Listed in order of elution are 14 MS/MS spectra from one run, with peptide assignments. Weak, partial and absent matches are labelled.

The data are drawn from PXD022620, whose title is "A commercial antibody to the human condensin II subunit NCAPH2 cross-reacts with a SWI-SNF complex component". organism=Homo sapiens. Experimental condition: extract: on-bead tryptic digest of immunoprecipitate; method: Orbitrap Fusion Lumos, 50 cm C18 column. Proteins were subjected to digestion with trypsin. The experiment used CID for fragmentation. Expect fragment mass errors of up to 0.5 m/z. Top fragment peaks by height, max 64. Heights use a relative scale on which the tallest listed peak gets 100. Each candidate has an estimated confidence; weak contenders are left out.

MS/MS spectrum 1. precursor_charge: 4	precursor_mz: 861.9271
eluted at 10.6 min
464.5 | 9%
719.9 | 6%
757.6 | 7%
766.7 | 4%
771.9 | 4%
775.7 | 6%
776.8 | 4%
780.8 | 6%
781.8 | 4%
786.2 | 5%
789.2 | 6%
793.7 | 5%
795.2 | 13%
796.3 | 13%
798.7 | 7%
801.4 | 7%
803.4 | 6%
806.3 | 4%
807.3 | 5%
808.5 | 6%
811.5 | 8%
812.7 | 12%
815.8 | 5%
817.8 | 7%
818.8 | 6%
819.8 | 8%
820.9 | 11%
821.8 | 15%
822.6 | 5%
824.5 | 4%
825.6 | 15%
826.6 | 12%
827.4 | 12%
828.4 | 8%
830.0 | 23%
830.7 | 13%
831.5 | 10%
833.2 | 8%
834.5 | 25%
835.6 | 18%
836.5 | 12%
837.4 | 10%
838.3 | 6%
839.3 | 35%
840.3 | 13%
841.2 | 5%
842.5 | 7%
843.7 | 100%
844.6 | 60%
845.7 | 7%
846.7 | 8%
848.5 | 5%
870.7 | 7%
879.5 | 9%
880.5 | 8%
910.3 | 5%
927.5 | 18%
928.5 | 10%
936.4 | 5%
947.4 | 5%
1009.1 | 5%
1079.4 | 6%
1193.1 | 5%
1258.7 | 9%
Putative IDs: {"QSFLLDKPQDLSISIFSCDPDFEVKTEGER picked at isotope +1": 0.25}
Peak assignments: y7-NH3 801.4 | b15-H2O(2+) 834.5 | y22(3+) 839.3 | b15(2+) 843.7 | y16-H2O(2+) 927.5 | y16(2+) 936.4 | y8 947.4

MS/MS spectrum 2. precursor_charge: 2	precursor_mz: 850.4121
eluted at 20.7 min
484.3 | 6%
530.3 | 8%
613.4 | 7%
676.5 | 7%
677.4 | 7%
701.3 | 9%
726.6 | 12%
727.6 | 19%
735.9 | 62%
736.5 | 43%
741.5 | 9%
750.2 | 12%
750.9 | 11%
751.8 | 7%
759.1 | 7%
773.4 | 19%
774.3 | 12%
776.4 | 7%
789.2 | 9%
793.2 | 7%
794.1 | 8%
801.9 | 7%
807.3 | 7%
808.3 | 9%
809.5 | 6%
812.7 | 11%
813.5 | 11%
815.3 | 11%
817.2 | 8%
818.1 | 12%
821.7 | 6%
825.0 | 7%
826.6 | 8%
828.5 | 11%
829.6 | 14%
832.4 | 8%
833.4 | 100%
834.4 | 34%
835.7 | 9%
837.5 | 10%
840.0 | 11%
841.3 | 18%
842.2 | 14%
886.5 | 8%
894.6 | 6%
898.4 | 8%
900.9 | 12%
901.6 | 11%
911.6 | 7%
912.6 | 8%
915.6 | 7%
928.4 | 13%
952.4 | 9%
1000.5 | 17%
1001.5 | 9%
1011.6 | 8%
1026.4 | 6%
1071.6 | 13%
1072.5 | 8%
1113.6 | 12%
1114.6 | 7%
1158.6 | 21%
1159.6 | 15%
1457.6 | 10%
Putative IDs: {"SLEQESNGEIEHVTK": 0.90}
Peak assignments: y4 484.3 | y5 613.4 | y6 726.6 | b8-NH3 828.5 | y7-H2O 837.5 | p-H2O(2+) 841.3 | y8-H2O 894.6 | y8 912.6 | y9 1026.4 | y10 1113.6 | y10 M+1 1114.6

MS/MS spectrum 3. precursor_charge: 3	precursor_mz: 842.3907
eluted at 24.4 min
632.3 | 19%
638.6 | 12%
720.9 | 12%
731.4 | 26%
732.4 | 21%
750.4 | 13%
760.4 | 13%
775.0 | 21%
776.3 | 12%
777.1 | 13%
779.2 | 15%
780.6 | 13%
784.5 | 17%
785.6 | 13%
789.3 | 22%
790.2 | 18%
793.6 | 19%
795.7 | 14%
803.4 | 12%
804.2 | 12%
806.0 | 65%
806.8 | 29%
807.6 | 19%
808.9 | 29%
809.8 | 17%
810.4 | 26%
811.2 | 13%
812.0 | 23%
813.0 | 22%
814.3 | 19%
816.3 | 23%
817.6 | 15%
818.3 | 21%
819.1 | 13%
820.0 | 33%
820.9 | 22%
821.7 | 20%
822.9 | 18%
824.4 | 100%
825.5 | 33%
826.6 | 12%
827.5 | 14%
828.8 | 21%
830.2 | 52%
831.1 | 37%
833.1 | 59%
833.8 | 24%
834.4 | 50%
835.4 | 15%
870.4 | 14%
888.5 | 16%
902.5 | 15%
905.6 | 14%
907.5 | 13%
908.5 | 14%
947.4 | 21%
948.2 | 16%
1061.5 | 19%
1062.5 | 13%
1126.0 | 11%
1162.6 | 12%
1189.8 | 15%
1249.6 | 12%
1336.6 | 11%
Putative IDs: {"NKKENEDENSSSTNLCVEDLQK picked at isotope +1": 0.90}
Peak assignments: y5 632.3 | b11(2+) 638.6 | y6 731.4 | b14(2+) 789.3 | y7 834.4 | y7 M+1 835.4 | y8 947.4 | y9 1061.5 | y9 M+1 1062.5 | y10 1162.6 | b21(2+) 1189.8 | y11 1249.6 | y12 1336.6

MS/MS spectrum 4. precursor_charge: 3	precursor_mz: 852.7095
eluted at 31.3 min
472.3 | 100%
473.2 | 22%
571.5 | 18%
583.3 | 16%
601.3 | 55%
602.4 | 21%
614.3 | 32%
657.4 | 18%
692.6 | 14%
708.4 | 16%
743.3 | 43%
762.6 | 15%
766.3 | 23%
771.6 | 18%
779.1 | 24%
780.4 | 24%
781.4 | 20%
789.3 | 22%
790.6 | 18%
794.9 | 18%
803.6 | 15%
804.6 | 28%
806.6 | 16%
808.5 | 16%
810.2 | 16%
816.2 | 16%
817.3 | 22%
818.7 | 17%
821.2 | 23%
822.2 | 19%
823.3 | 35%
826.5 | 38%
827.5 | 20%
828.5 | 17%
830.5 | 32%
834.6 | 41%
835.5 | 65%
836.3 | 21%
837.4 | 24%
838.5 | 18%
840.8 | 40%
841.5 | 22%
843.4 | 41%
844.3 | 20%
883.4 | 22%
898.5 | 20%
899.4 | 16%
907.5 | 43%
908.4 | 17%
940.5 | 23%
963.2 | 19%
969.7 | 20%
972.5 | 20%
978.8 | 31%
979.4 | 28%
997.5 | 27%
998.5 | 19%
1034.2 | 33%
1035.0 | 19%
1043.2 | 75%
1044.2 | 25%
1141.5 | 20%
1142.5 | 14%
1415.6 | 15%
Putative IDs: {"ELQDGAESN[Deamidated]GGGGGGGAGSGGGPGAEPDLK": 0.80}
Peak assignments: y4 472.3 | y4 M+1 473.2 | y13(2+) 571.5 | y5-H2O 583.3 | y5 601.3 | y5 M+1 602.4 | b6 614.3 | y17(2+) 692.6 | b17(2+) 708.4 | b7 743.3 | b19(2+) 780.4 | y21(2+) 806.6 | y8 826.5 | y8 M+1 827.5 | b21(2+) 837.4 | y9 883.4 | y23-H2O(2+) 898.5 | y23(2+) 907.5 | y10 940.5 | b25(2+) 978.8 | y11-H2O 979.4 | y11 997.5 | y11 M+1 998.5 | b26-H2O(2+) 1034.2 | b26(2+) 1043.2 | y13 1141.5 | y13 M+1 1142.5 | b17 1415.6

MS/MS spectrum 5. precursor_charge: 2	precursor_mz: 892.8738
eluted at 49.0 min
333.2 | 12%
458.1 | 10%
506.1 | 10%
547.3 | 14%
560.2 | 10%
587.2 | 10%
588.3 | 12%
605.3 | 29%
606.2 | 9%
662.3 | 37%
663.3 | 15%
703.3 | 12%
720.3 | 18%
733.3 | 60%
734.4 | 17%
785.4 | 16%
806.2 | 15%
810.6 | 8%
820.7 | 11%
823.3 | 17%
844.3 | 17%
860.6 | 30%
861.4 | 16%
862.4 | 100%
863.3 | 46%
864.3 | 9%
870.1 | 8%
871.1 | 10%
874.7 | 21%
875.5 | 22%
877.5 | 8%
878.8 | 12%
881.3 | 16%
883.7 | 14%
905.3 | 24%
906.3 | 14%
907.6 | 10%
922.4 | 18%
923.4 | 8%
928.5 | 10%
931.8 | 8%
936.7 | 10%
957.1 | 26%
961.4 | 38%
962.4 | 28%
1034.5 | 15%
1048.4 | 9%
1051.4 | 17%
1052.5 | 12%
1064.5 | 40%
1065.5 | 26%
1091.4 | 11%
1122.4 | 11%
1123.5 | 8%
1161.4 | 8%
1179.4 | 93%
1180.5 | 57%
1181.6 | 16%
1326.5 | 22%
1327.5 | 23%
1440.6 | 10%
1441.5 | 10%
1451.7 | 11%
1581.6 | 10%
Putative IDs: {"VDENFDCVEADDVEGK picked at isotope +1": 0.90}
Peak assignments: y3 333.2 | b4 458.1 | y5 547.3 | b5-H2O 587.2 | b5-NH3 588.3 | b5 605.3 | b5 M+1 606.2 | y6 662.3 | y6 M+1 663.3 | b6-NH3 703.3 | b6 720.3 | y7 733.3 | y7 M+1 734.4 | y14(2+) 785.4 | b7-NH3 806.2 | b7 823.3 | y8-H2O 844.3 | y8 862.4 | y8 M+1 863.3 | b8-NH3 905.3 | b8-NH3 M+1 906.3 | b8 922.4 | b8 M+1 923.4 | y9 961.4 | y9 M+1 962.4 | b9 1051.4 | b9 M+1 1052.5 | y10 1064.5 | y10 M+1 1065.5 | b10 1122.4 | b10 M+1 1123.5 | y11-H2O 1161.4 | y11 1179.4 | y11 M+1 1180.5 | y12 1326.5 | y13 1440.6 | y13 M+1 1441.5 | b13 1451.7

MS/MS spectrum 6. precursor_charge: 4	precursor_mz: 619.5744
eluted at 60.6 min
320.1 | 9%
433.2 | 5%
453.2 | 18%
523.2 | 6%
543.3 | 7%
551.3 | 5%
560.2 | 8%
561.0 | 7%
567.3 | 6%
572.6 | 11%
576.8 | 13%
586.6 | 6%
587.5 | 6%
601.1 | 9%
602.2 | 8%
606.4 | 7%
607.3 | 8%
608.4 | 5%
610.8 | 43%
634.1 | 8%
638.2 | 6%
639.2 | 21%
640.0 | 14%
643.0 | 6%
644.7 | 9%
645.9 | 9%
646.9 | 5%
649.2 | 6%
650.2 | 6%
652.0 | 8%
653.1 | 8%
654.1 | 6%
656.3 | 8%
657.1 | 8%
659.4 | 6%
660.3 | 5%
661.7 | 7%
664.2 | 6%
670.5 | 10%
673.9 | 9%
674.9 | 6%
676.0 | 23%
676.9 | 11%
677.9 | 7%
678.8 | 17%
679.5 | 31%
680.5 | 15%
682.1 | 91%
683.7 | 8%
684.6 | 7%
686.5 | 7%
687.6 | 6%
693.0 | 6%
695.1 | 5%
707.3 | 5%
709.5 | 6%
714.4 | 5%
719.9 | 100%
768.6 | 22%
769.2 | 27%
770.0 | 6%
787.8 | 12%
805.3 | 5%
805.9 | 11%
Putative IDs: {"N[Deamidated]GFIQSLKDDPSQSANLLAEAKK": 0.95}
Peak assignments: b3 320.1 | b4 433.2 | y13(3+) 453.2 | y16(3+) 572.6 | y18(3+) 639.2 | y6 659.4 | y13(2+) 678.8 | y19(3+) 682.1 | y20(3+) 719.9 | y21(3+) 768.6

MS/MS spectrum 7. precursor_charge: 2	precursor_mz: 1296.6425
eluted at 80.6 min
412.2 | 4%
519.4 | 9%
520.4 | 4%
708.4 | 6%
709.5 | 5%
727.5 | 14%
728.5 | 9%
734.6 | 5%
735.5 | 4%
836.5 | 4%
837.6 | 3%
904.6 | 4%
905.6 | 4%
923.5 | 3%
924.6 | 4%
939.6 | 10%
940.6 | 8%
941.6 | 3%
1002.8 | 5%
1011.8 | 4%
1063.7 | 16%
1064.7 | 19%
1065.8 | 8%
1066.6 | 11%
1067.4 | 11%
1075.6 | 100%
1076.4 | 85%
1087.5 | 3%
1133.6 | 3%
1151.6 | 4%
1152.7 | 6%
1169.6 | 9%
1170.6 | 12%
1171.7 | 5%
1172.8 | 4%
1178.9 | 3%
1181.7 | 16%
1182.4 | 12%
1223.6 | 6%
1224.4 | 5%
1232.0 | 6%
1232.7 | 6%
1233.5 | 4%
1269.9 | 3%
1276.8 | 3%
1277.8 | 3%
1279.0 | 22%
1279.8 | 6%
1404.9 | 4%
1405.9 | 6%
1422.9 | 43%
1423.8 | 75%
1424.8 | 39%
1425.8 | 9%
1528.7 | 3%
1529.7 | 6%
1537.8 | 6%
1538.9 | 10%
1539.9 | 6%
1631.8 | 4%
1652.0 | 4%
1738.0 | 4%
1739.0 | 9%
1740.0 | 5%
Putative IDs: {"ETPDPWQSLDPFDSLESKPFKK picked at isotope +1": 0.85}
Peak assignments: y4 519.4 | y4 M+1 520.4 | b6-H2O 708.4 | y6 734.6 | b7-H2O 836.5 | b8-H2O 923.5 | y9 1063.7 | b10-H2O 1151.6 | b10-NH3 1152.7 | b10 1169.6 | y10 1178.9 | y12-H2O 1404.9 | y12-NH3 1405.9 | y12 1422.9 | b13 1528.7 | y13 1537.8 | y15 1738.0

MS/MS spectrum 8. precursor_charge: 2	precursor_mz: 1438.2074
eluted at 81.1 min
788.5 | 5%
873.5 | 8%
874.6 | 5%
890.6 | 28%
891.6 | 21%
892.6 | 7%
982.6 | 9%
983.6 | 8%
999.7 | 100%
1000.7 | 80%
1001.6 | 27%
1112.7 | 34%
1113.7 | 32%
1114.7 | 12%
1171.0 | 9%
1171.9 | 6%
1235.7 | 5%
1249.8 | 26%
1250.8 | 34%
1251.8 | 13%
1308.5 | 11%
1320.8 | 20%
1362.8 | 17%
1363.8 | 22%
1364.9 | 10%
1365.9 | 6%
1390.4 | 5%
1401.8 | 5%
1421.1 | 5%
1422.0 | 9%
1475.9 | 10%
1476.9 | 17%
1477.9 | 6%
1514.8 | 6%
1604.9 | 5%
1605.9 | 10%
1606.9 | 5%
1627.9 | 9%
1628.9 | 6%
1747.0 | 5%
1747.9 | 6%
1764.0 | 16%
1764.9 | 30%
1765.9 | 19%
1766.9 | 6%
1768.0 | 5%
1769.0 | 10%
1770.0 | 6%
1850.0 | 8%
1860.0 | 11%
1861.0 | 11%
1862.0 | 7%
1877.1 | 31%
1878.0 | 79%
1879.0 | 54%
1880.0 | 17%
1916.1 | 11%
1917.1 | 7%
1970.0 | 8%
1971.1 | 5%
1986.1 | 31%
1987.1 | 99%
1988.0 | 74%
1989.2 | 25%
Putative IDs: {"FNKEQQN[Deamidated]AFYEILHLPNLNEEQR": 0.50, "FN[Deamidated]KEQQNAFYEILHLPNLNEEQR": 0.25, "FNKEQ[Deamidated]QNAFYEILHLPNLNEEQR": 0.15}
Positional isomers that this scan does not fully resolve.
Peak assignments for the leading candidate: y6 788.5 | b7-NH3 873.5 | b7-NH3 M+1 874.6 | b7 890.6 | y8-NH3 982.6 | y8 999.7 | y8 M+1 1000.7 | y9 1112.7 | y10 1249.8 | y11 1362.8 | y12 1475.9 | y13 1604.9 | b14-NH3 1747.0 | b14-NH3 M+1 1747.9 | b14 1764.0 | b15-NH3 1860.0 | b15-NH3 M+1 1861.0 | b15 1877.1 | y16 1986.1

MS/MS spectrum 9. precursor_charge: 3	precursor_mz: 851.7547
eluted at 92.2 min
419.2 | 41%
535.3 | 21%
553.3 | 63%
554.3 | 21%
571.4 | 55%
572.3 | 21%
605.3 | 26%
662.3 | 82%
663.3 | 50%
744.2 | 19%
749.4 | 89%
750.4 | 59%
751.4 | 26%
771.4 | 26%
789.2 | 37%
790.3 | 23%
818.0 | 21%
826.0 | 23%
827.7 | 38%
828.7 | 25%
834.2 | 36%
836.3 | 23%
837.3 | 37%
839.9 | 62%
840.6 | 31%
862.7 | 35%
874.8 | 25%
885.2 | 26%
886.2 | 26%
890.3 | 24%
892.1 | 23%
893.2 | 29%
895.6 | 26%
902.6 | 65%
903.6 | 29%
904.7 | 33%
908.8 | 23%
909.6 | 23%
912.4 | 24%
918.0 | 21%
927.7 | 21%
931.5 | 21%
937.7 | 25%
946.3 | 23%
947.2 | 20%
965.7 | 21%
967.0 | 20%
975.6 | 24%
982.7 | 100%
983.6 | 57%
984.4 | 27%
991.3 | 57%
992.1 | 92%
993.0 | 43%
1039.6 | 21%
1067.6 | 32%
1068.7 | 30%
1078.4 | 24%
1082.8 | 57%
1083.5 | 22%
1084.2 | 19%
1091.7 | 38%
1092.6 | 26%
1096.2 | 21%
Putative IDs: {"VASISLPTSCASAGTQCLISGWGNTK picked at isotope +1": 0.90}
Peak assignments: y4 419.2 | b6-H2O 553.3 | b6-H2O M+1 554.3 | b6 571.4 | b6 M+1 572.3 | y5 605.3 | y6 662.3 | y7 749.4 | b19(2+) 902.6 | a10 931.5 | y9 975.6 | y20(2+) 991.3 | b22(2+) 1067.6 | y22(2+) 1091.7 | b23(2+) 1096.2

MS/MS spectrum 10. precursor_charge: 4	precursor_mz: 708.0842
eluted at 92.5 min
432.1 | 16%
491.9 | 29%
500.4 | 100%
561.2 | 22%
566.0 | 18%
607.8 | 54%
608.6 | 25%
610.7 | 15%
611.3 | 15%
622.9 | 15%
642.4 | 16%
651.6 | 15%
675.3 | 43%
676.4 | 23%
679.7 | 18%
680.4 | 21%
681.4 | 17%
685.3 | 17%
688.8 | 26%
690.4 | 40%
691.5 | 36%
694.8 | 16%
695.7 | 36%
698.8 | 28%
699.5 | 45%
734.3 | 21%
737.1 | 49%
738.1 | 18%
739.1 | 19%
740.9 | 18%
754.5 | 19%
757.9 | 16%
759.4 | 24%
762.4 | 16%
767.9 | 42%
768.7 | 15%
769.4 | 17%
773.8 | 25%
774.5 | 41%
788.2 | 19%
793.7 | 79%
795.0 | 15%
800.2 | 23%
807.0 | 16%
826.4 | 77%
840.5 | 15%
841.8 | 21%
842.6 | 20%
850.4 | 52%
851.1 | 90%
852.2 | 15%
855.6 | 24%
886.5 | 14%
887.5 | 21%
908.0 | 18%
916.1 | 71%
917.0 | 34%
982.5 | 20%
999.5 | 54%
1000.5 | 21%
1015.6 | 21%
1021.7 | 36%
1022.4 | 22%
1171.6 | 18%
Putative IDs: {"FN[Deamidated]KDQQSAFYEILNMPNLNEEQR": 0.50, "FNKDQQ[Deamidated]SAFYEILNMPNLNEEQR": 0.25, "FNKDQ[Deamidated]QSAFYEILNMPNLNEEQR": 0.25}
Positional isomers that this scan does not fully resolve.
Peak assignments for the leading candidate: y3 432.1 | y8(2+) 500.4 | y4 561.2 | y9(2+) 566.0 | y10(2+) 622.9 | y5 675.3 | y5 M+1 676.4 | b11(2+) 680.4 | b12(2+) 737.1 | b6 762.4 | y6 788.2 | b13(2+) 793.7 | b14(2+) 850.4 | b15(2+) 916.1 | y8 999.5 | y8 M+1 1000.5 | b17(2+) 1021.7

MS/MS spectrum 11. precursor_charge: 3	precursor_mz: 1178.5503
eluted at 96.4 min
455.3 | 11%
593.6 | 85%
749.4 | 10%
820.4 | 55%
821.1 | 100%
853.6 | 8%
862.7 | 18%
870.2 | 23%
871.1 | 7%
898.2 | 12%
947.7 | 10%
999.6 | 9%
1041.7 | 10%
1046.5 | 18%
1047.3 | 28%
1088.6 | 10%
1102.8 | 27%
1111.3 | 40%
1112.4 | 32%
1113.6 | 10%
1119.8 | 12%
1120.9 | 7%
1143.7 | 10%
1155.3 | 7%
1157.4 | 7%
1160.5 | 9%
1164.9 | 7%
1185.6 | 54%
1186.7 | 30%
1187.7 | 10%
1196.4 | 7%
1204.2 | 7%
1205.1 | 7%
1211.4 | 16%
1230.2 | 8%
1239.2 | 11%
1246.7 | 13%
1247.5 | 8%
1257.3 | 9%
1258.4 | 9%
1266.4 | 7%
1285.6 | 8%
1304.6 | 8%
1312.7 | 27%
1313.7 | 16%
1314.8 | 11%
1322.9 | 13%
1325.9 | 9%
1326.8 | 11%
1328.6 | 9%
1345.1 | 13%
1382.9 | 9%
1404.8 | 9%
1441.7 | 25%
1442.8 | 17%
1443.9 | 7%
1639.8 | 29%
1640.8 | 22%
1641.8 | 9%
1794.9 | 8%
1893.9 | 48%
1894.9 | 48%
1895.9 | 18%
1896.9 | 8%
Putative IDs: {"LGLGIDEDEVAAEEPN[Deamidated]AAVPDEIPPLEGDEDASR": 0.55, "LGLGIDEDEVAAEEPNAAVPDEIPPLEGDEDASR picked at isotope +1": 0.10}
The 1 Da shift has two readings: isotope or deamidation.
Peak assignments for the leading candidate: y11(2+) 593.6 | y7 749.4 | y15(2+) 820.4 | y16(2+) 870.2 | b10 1041.7 | y20(2+) 1047.3 | y10 1088.6 | y21-H2O(2+) 1102.8 | y21(2+) 1111.3 | y11 1185.6 | y11 M+1 1186.7 | y23(2+) 1211.4 | b13 1312.7 | b13 M+1 1313.7 | b26(2+) 1328.6 | b14 1441.7 | b14 M+1 1442.8 | y15 1639.8 | y15 M+1 1640.8

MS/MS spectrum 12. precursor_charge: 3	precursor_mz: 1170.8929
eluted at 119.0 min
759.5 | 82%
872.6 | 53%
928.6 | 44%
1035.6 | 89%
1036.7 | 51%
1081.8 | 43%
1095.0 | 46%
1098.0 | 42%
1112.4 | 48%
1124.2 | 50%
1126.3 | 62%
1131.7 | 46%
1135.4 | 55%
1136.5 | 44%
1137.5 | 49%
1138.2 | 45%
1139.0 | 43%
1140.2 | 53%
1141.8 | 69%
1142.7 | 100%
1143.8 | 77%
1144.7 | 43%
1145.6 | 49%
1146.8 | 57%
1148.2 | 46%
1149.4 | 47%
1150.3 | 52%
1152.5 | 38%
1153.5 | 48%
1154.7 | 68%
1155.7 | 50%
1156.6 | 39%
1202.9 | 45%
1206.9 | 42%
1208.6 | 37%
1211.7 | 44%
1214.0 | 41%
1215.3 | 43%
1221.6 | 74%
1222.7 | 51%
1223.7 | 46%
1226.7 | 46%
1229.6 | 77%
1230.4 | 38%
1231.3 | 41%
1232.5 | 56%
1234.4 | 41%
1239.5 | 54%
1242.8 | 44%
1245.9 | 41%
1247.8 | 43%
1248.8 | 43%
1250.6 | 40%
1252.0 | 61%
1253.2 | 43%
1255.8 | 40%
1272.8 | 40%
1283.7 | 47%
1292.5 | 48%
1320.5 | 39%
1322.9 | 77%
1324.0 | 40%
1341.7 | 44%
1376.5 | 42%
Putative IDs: {"TPEVTCVVVDVSQDDPEVQFTWYINNEQVR picked at isotope +1": 0.50, "TPEVTCVVVDVSQDDPEVQ[+0.9840]FTWYINNEQVR": 0.05}
Peak assignments for the leading candidate: y6 759.5 | y7 872.6 | b9 928.6 | y8 1035.6 | y8 M+1 1036.7 | b11 1142.7 | b11 M+1 1143.8 | y9 1221.6 | y9 M+1 1222.7 | y20(2+) 1234.4 | b24(2+) 1376.5

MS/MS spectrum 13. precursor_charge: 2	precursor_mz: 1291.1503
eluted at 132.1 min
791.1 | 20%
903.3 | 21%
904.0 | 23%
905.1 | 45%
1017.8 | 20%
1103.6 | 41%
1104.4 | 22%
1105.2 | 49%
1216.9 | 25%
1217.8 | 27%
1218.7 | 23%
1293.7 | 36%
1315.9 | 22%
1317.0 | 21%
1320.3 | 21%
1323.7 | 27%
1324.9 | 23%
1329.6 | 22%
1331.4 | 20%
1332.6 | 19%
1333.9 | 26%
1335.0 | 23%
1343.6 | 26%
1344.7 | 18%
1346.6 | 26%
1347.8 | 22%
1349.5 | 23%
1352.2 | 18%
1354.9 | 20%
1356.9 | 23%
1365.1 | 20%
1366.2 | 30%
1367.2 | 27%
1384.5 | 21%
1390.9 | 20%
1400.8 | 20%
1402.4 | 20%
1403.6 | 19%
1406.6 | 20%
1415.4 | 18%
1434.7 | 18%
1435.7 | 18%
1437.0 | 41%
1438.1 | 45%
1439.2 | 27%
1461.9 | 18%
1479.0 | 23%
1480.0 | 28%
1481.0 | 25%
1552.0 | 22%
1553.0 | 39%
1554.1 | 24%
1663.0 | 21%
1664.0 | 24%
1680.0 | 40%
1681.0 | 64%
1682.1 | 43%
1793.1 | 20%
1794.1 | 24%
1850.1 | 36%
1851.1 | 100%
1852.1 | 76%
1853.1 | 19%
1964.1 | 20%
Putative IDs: {"NDFQLIGIQDGYLSLLQ[Deamidated]DSGEVR": 0.50, "NDFQLIGIQ[Deamidated]DGYLSLLQDSGEVR": 0.15, "NDFQLIGIQDGYLSLLQDSGEVR picked at isotope +1": 0.10}
Peak assignments for the leading candidate: y9 1017.8 | y11 1217.8 | y11 M+1 1218.7 | y13 1438.1 | y13 M+1 1439.2 | y14 1553.0 | y14 M+1 1554.1 | y15-NH3 1664.0 | y15 1681.0 | y15 M+1 1682.1 | y16 1794.1 | y17 1851.1 | y17 M+1 1852.1 | y18 1964.1

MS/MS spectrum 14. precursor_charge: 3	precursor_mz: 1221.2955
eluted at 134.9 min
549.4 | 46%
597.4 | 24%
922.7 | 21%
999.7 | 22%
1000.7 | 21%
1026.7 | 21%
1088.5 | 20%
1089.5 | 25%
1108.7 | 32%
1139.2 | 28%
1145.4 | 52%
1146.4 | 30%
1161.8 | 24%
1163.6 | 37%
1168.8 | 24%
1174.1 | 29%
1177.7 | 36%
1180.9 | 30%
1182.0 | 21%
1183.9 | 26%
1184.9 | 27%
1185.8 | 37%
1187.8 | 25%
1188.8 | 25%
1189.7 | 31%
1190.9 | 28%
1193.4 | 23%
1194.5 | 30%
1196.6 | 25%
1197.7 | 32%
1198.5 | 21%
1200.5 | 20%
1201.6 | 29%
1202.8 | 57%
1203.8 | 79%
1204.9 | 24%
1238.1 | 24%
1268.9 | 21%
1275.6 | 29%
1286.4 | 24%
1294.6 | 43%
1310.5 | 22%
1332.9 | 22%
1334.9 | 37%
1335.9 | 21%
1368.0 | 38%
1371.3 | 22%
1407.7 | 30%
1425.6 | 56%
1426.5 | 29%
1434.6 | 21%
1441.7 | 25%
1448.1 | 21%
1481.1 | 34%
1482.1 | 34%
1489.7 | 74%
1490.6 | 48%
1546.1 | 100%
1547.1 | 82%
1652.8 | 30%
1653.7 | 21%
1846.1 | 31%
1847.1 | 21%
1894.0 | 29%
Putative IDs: {"LDQGGVIQDFINALDQLSNPELLFKDWSN[Deamidated]DVR picked at isotope +1": 0.35, "LDQGGVIQDFIN[Deamidated]ALDQLSNPELLFKDWSNDVR picked at isotope +1": 0.30, "LDQGGVIQDFINALDQLSN[Deamidated]PELLFKDWSNDVR picked at isotope +1": 0.10, "LDQGGVIQDFINALDQ[Deamidated]LSNPELLFKDWSNDVR picked at isotope +1": 0.05}
Peak assignments for the leading candidate: y19(2+) or y30(3+) 1145.4 | y20(2+) 1180.9 | y21(2+) 1238.1 | y22(2+) 1294.6 | y23(2+) 1368.0 | y24(2+) 1425.6 | y25(2+) 1489.7 | y26(2+) 1546.1 | y29(2+) 1652.8